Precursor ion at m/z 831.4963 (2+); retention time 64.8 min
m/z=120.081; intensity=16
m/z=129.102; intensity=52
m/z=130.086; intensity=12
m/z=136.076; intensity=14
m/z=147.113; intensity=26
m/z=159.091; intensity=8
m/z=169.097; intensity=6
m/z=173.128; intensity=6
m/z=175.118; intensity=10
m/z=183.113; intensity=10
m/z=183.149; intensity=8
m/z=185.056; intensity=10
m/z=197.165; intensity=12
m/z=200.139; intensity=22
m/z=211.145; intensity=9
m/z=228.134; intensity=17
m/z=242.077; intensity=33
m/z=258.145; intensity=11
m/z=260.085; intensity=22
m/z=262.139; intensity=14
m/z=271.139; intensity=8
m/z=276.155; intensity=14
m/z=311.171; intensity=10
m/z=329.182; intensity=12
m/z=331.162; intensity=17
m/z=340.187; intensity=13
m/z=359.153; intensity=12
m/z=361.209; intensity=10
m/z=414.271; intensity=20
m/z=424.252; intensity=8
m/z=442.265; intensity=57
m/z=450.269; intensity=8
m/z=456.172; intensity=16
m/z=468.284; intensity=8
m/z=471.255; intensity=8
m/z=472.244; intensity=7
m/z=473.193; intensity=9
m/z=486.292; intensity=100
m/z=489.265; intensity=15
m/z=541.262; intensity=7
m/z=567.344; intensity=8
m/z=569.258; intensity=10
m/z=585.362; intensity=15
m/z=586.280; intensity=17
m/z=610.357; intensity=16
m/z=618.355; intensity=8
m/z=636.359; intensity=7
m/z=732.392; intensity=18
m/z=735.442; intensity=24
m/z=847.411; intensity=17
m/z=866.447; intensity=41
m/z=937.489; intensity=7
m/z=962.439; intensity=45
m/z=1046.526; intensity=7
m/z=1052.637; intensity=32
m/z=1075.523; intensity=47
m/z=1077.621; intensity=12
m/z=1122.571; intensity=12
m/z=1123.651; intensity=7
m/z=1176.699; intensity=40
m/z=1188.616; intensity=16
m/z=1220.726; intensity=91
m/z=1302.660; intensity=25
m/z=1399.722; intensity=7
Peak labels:
129.102,y1-H2O
130.086,y1-NH3
147.113,y1
169.097,internal-PA
183.113,b2-NH3
183.149,internal-LP-CO
200.139,b2
211.145,internal-LP
258.145,y2-H2O
276.155,y2
311.171,b3-H2O
329.182,b3
340.187,internal-ELP
414.271,a4
424.252,b4-H2O
442.265,b4
450.269,internal-PAPAL
468.284,y4-H2O
486.292,y4
585.362,y5
610.357,b6
1052.637,y10
1077.621,b11
1176.699,b12
1220.726,y12
Interpretation: KAELPAPALSVVPLEK
P(correct): 99%
Lower-ranked matches: -
PTMs: none | Chemical formula: C77H132N18O22 | Share of listed intensity explained: 51% | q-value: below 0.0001 | Measured neutral mass: 1660.978 Da
Likely also present: DSGVNLLDDGSVQVDK (2+), giving y2 262.139, b4 359.153, y3 361.209, y4 489.265, b6 586.280, y7 732.392, y8 847.411, y9 962.439, y10 1075.523, y11 1188.616, y12 1302.660

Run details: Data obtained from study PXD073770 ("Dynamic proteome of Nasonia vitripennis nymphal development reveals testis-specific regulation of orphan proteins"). The sample originates from Nasonia vitripennis. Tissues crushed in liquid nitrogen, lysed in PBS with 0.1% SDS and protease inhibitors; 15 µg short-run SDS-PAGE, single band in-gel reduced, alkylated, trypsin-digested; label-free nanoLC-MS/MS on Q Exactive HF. The protease here was trypsin. Recorded on Q Exactive HF.